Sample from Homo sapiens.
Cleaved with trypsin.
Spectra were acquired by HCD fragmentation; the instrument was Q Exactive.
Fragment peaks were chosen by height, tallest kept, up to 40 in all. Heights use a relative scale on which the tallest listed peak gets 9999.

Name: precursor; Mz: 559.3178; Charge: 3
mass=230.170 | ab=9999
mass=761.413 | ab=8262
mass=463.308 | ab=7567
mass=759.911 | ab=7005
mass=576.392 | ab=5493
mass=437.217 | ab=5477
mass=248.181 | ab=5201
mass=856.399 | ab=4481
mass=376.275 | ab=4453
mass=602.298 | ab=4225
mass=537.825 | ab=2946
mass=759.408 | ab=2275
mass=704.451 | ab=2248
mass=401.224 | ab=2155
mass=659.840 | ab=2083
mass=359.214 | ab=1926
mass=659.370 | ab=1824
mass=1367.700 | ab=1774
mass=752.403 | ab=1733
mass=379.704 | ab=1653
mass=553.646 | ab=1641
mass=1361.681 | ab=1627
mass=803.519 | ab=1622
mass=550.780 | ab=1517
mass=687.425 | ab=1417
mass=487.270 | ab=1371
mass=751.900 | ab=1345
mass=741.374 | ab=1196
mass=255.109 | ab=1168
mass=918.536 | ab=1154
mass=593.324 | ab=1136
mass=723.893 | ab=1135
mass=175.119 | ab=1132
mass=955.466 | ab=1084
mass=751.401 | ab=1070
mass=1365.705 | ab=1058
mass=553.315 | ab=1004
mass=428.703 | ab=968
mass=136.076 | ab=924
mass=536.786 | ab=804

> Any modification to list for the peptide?
Yes, the peptide is modified: a TMT 6/10/11-plex tag on the N-terminus and a TMT 6/10/11-plex tag on K10.

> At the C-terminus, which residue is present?
K, lysine.

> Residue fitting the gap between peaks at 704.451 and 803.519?
Gap: 99.068 | Match: valine (V) | Residue mass: 99.068

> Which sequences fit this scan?
(+229.16)-EQDRDVQLSK(+229.16) 99%

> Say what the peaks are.
230.17 cleaved tag, 359.21 b1, 376.28 y1, 379.70 b4++, 428.70 b5-NH3++, 437.22 b5++, 463.31 y2, 487.27 b2, 537.83 y7++, 550.78 b7++, 553.32 p-H2O+++, 553.65 p-NH3+++, 576.39 y3, 602.30 b3, 659.37 y9++, 687.43 y4-NH3, 704.45 y4, 741.37 b4-NH3, 803.52 y5, 856.40 b5-NH3, 955.47 b6-NH3

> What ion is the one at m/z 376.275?
mz=376.275; ion=y1; description=the last residue (K), charge 1+

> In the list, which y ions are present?
y1, y2, y3, y4, y5, y7 and y9.